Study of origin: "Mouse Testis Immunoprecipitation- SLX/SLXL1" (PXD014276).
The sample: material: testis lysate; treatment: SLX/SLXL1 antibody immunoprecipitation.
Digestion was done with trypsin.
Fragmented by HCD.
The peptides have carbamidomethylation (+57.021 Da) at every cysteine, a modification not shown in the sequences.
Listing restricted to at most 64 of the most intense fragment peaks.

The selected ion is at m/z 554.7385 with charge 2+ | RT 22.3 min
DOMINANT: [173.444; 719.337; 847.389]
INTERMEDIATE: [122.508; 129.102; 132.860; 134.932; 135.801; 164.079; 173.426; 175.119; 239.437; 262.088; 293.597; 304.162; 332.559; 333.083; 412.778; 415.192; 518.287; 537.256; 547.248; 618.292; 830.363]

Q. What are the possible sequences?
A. TCQTANEER, near certain

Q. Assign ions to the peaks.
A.
- y_1, 175.119
- y_2, 304.162
- y_4, 547.248
- y_5, 618.292
- y_6, 719.337
- y_7, 847.389
- b_2, 262.088
- y_3-H2O, 415.192
- y_7-NH3, 830.363

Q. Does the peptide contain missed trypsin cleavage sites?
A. Count: 0.